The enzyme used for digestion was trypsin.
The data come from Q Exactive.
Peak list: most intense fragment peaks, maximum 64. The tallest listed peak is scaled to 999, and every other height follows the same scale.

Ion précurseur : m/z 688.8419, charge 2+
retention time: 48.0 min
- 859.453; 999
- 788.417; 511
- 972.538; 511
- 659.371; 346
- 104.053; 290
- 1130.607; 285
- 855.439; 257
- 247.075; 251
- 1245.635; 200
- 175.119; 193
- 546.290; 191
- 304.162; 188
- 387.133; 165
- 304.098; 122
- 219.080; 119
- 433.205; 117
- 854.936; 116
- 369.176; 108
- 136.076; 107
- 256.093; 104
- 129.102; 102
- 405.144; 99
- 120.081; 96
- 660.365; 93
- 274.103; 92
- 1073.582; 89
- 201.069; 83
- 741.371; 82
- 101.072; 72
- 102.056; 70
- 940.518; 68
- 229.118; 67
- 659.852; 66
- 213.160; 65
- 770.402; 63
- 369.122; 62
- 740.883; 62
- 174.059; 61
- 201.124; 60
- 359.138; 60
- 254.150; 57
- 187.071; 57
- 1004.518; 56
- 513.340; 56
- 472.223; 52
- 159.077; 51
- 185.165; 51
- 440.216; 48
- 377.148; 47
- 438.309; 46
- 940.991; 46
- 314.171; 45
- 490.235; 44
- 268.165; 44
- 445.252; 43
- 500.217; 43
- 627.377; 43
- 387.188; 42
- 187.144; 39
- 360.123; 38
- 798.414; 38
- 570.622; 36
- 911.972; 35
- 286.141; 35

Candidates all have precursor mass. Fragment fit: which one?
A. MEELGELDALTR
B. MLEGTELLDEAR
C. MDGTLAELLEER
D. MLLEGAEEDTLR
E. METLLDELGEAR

(C)
Matched ions (b and y): 2 for A, 3 for B, 14 for C, 2 for D and 2 for E.

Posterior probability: 99%
Annotation: {"y1+": 175.119, "y2+": 304.162, "y3+": 433.205, "y4+": 546.290, "y5+": 659.371, "y6+": 788.417, "y7+": 859.453, "y8+": 972.538, "y9+": 1073.582, "y10+": 1130.607, "y11+": 1245.635, "b2+": 247.075, "b3+": 304.098, "b4+": 405.144, "y6-H2O+": 770.402, "b4-H2O+": 387.133, "b5-H2O+": 500.217, "a2+": 219.080, "a4+": 377.148, "internal GT": 159.077, "internal DGT-H2O": 256.093, "internal DGT": 274.103, "internal LAE": 314.171, "internal DGTL": 387.188, "Imm-E": 102.056, "Imm-M": 104.053}